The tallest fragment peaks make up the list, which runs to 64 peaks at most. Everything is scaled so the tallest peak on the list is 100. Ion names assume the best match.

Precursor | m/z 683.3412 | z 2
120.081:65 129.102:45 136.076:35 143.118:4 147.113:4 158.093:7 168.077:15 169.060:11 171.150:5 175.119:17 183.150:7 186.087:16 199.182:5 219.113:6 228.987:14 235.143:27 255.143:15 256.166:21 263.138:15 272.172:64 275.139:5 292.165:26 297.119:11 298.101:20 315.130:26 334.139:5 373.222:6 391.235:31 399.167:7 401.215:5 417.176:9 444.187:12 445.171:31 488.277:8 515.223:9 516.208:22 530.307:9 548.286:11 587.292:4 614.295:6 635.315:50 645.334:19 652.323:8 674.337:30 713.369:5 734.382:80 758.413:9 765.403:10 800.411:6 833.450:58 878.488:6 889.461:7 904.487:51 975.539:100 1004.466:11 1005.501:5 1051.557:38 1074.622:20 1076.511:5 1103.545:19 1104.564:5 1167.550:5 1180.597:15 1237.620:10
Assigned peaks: 120.08 imm(F), 158.09 a2, 168.08 b2-H2O, 169.06 b2-NH3, 175.12 y1, 186.09 b2, 219.11 FA internal, 255.14 y2-NH3, 272.17 y2, 297.12 b3-H2O, 298.10 b3-NH3, 315.13 b3, 334.14 GEF internal, 401.22 y3, 444.19 b4-H2O, 445.17 b4-NH3, 515.22 b5-H2O, 516.21 b5-NH3, 548.29 y4, 614.30 b6-H2O, 635.32 y5, 674.34 prec-H2O 2+, 734.38 y6, 833.45 y7, 904.49 y8, 1051.56 y9, 1076.51 b10-H2O, 1180.60 y10, 1237.62 y11
Interpretation: QGEFAVVSFEPR - 99%
Mods: none; Molecular formula: C62H92N16O19; Monoisotopic mass: 1364.6725 Da; Mass error: -3.4 ppm; Explained intensity: 58%; Cleavages seen: 11 of 11; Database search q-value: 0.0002; Residues the ladder does not order: none

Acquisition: Recorded for this sample: organism: Metallosphaera javensis and Candidatus Micrarchaeota ARM-1; material: whole cells; treatment: co-culture with symbiont ARM-1. Proteolysis was carried out with trypsin. Acquisition: HCD on Orbitrap Exploris 480.